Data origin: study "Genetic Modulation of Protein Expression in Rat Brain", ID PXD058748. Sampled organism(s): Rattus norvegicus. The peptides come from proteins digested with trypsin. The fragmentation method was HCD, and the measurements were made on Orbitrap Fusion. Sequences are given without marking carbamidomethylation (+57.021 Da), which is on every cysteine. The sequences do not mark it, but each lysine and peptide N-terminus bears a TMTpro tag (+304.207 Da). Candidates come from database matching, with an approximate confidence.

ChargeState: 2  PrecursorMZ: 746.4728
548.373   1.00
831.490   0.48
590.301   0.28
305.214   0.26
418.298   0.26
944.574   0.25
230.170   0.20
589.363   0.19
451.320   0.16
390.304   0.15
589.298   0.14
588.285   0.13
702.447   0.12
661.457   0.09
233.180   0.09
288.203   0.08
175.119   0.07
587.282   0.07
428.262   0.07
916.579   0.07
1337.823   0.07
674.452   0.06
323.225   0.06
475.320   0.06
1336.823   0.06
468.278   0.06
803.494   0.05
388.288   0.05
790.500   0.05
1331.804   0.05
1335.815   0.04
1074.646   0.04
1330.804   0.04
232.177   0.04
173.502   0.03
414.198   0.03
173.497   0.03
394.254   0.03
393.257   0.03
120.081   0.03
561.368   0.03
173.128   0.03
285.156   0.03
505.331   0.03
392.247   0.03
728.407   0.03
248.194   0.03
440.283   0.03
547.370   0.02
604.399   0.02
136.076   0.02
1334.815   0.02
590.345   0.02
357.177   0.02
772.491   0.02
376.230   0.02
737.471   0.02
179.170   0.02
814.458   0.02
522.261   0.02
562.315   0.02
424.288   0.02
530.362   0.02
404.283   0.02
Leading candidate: IGNIEIPK (0.99)
Monoisotopic mass: 1490.9318 Da
Precursor mass error: -0.5 ppm
Cleavages seen: 7 of 7
From protein: Similar to expressed sequence AA407526 isoform a (Predicted) (Guf1, A6JD91)
Residues: 639-646
Precursor neutral mass: 1490.931 Da
Fragment ions: 451.32 (y1 +K); 548.37 (y2 +P); 661.46 (y3 +I); 790.50 (y4 +E); 1074.65 (y7 +GNI); 418.30 (b1 +I); 475.32 (b2 +G); 589.36 (b3 +N); 702.45 (b4 +I); 831.49 (b5 +E); 944.57 (b6 +I); 530.36 (y2-H2O); 772.49 (y4-H2O); 814.46 (b5-NH3); 390.30 (a1); 561.37 (a3); 674.45 (a4); 803.49 (a5); 916.58 (a6); 737.47 (precursor-H2O²⁺); 285.16 (internal GNI); 357.18 (internal NIE); 414.20 (internal GNIE); 305.21 (cleaved tag)